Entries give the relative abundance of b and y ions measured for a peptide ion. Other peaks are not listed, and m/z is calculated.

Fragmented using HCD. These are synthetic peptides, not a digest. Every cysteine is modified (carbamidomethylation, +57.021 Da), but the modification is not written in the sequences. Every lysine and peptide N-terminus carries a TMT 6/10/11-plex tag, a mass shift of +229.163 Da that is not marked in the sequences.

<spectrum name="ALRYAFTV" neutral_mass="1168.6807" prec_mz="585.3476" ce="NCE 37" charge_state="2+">
<m_z>118.086 219.134 301.207 366.202 367.232 402.750 414.291 476.284 526.808 570.393 756.404 804.493 869.488 951.561 1052.609</m_z>
<RelativeIntensity>193 1000 298 70 193 368 211 579 684 88 53 158 228 140 53</RelativeIntensity>
<ann>"y1" "y2" "b1" "y3" "b4 2+" "b5 2+" "b2" "b6 2+" "b7 2+" "b3" "y6" "b5" "y7" "b6" "b7"</ann>
</spectrum>

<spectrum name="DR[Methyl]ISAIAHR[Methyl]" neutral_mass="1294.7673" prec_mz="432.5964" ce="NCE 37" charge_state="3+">
<m_z>189.135 199.119 258.161 326.194 345.197 358.219 393.737 397.231 450.279 476.296 485.798 510.315 554.327 581.352 668.384 781.468 786.467 899.551 970.588</m_z>
<RelativeIntensity>1000 40 120 120 160 70 150 380 350 100 510 180 120 150 220 90 60 120 210</RelativeIntensity>
<ann>"y1" "y3 2+" "b2 2+" "y2" "b1" "b4 2+" "b5 2+" "y3" "b6 2+" "y8 2+" "b7 2+" "y4" "b8 2+" "y5" "y6" "y7" "b5" "b6" "b7"</ann>
</spectrum>

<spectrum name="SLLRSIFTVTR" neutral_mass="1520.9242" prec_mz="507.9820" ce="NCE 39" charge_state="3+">
<m_z>175.119 276.167 317.202 350.239 375.235 393.755 430.286 450.297 476.283 523.832 543.370 574.355 623.351 623.890 674.414 736.435 823.467</m_z>
<RelativeIntensity>1000 121 106 530 227 91 545 136 545 258 318 818 879 500 379 182 394</RelativeIntensity>
<ann>"y1" "y2" "b1" "b4 2+" "y3" "b5 2+" "b2" "b6 2+" "y4" "b7 2+" "b3" "b8 2+" "y5" "b9 2+" "b10 2+" "y6" "y7"</ann>
</spectrum>

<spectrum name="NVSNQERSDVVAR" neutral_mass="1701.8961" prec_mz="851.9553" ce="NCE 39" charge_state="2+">
<m_z>175.119 246.156 344.213 345.224 401.730 443.282 444.293 529.283 530.314 559.320 587.302 630.312 630.818 644.357 646.352 679.847 680.352 729.381 764.899 772.415 802.453 901.458 1057.559 1059.554 1259.618 1260.629 1358.686 1359.698 1457.755 1528.792</m_z>
<RelativeIntensity>830 110 440 110 10 230 1000 20 120 60 20 350 320 100 110 110 110 150 140 100 60 130 20 20 190 180 10 20 30 70</RelativeIntensity>
<ann>"y1" "y2" "b1" "y3" "y7 2+" "b2" "y4" "b7 2+" "b3" "y5" "y10 2+" "b9 2+" "y11 2+" "b4" "y6" "b10 2+" "y12 2+" "b11 2+" "b12 2+" "b5" "y7" "b6" "b7" "y9" "b9" "y11" "b10" "y12" "b11" "b12"</ann>
</spectrum>

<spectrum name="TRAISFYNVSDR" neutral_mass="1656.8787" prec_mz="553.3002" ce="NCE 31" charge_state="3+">
<m_z>175.119 244.163 279.682 290.146 336.224 377.178 379.740 453.274 476.246 534.806 590.289 591.827 641.361 684.877 742.391 753.353 900.421 905.541 987.453 1068.604 1171.574 1182.647</m_z>
<RelativeIntensity>820 70 40 40 20 160 50 90 90 160 230 450 190 120 1000 210 100 40 90 30 40 60</RelativeIntensity>
<ann>"y1" "b2 2+" "b3 2+" "y2" "b4 2+" "y3" "b5 2+" "b6 2+" "y4" "b7 2+" "y5" "b8 2+" "b9 2+" "b10 2+" "b11 2+" "y6" "y7" "b6" "y8" "b7" "y10" "b8"</ann>
</spectrum>

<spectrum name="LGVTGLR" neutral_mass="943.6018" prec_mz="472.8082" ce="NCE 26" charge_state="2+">
<m_z>175.119 343.254 345.224 400.276 446.272 499.344 545.341 600.392 602.362 657.413 770.497</m_z>
<RelativeIntensity>1000 370 50 90 90 250 40 190 430 620 580</RelativeIntensity>
<ann>"y1" "b1" "y3" "b2" "y4" "b3" "y5" "b4" "y6" "b5" "b6"</ann>
</spectrum>

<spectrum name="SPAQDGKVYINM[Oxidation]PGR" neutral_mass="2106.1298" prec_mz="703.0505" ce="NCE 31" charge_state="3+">
<m_z>317.202 571.832 621.366 690.387 728.378 816.461 889.979 895.975</m_z>
<RelativeIntensity>333 167 167 1000 833 167 167 500</RelativeIntensity>
<ann>"b1" "b7 2+" "b8 2+" "y10 2+" "b5" "b11 2+" "b12 2+" "y14 2+"</ann>
</spectrum>

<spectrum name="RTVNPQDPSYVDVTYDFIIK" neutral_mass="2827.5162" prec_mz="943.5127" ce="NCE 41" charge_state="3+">
<m_z>350.719 376.276 386.271 399.245 463.274 487.319 489.360 520.788 586.387 602.444 612.830 694.362 700.430 743.896 749.512 801.410 864.539 925.542 1027.603 1040.569 1128.650 1224.653</m_z>
<RelativeIntensity>90 520 50 40 120 10 400 1000 30 140 80 40 140 30 140 130 90 50 30 280 20 30</RelativeIntensity>
<ann>"b4 2+" "y1" "b1" "b5 2+" "b6 2+" "b2" "y2" "b7 2+" "b3" "y3" "b9 2+" "b10 2+" "b4" "b11 2+" "y4" "b12 2+" "y5" "b6" "y6" "b7" "y7" "b9"</ann>
</spectrum>

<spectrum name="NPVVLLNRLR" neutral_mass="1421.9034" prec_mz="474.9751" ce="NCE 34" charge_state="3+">
<m_z>175.119 222.656 279.677 288.203 336.219 344.213 392.761 441.266 442.295 444.304 491.830 540.356 558.347 568.361 624.903 639.403 671.431 752.487 784.515 865.571 883.584</m_z>
<RelativeIntensity>610 40 50 120 80 1000 110 90 60 20 20 910 110 480 230 460 90 140 80 20 60</RelativeIntensity>
<ann>"y1" "y3 2+" "y4 2+" "y2" "y5 2+" "b1" "y6 2+" "b2" "y7 2+" "y3" "y8 2+" "y9 2+" "y4" "b8 2+" "b9 2+" "b4" "y5" "b5" "y6" "b6" "y7"</ann>
</spectrum>

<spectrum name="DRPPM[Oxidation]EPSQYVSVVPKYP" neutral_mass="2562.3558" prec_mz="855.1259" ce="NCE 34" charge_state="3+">
<m_z>116.071 279.134 345.197 367.226 416.760 421.723 486.245 501.298 578.287 636.392 642.316 723.848 733.445 773.382 816.898 832.513 866.432 915.966 931.581 971.482 1018.613 1117.682 1280.745 1283.625</m_z>
<RelativeIntensity>40 30 70 100 20 10 60 60 10 90 200 250 1000 210 270 180 100 70 40 20 120 40 10 20</RelativeIntensity>
<ann>"y1" "y2" "b1" "y4 2+" "y5 2+" "b5 2+" "b6 2+" "b2" "b8 2+" "y3" "b9 2+" "b10 2+" "y4" "b11 2+" "b12 2+" "y5" "b13 2+" "b14 2+" "y6" "b6" "y7" "y8" "y9" "b9"</ann>
</spectrum>

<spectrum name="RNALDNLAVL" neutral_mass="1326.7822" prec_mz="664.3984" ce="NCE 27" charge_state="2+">
<m_z>231.170 400.235 457.256 500.314 513.798 529.334 549.317 598.851 684.435 799.462 1026.589 1097.626</m_z>
<RelativeIntensity>80 230 40 20 180 10 820 1000 10 50 20 90</RelativeIntensity>
<ann>"y2" "b5 2+" "b6 2+" "b2" "b7 2+" "y5" "b8 2+" "b9 2+" "b4" "b5" "b7" "b8"</ann>
</spectrum>

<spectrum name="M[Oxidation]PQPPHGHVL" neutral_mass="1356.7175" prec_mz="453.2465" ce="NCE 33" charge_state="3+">
<m_z>132.102 231.170 368.229 377.206 378.711 425.251 467.244 495.755 562.310 564.285 602.317 659.362 756.415 990.503</m_z>
<RelativeIntensity>220 170 100 1000 190 150 220 240 190 670 460 300 630 70</RelativeIntensity>
<ann>"y1" "y2" "y3" "b1" "y7 2+" "y4" "b6 2+" "b7 2+" "y5" "b8 2+" "b3" "y6" "y7" "b7"</ann>
</spectrum>

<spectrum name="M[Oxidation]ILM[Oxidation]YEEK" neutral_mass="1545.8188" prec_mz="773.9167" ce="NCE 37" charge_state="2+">
<m_z>376.276 377.206 490.290 505.318 603.374 634.361 750.409 797.424 944.460 1042.515 1057.544 1170.628</m_z>
<RelativeIntensity>1000 640 291 779 221 558 47 837 116 35 70 58</RelativeIntensity>
<ann>"y1" "b1" "b2" "y2" "b3" "y3" "b4" "y4" "y5" "b6" "y6" "y7"</ann>
</spectrum>